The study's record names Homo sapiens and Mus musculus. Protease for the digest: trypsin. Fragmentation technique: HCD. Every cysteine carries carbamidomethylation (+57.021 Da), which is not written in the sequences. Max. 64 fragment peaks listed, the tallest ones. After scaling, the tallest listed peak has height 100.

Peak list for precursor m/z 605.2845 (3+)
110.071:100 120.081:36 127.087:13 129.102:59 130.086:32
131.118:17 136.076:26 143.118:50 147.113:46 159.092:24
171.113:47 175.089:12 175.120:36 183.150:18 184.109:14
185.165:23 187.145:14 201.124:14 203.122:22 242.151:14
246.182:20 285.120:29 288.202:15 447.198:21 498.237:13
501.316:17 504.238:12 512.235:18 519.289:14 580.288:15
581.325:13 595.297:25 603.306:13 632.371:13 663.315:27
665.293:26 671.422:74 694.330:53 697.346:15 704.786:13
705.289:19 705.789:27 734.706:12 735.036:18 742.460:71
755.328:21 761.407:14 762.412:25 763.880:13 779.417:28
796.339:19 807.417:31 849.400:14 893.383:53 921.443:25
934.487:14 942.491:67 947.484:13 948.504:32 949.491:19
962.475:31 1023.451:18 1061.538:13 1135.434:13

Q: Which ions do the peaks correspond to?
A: 147.113 y(1), 665.293 y(6), 796.339 y(7), 893.383 y(8), 447.198 y(8)^2, 580.288 b(4), 694.330 b(5), 807.417 b(6), 129.102 y(1)-18, 130.086 y(1)-17, 779.417 a(6), 120.081 imm. F

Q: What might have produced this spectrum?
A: RFFENLNPMGNSMEK [0.99]

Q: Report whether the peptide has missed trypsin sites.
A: Cleavage was missed after R1, for a total of 1.

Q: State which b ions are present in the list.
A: b4, b5 and b6.

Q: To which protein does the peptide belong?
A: Son of sevenless homolog 1 (SOS1, Q07889, Homo sapiens), residues 989 to 1003; number of other genes with the same peptide: 2.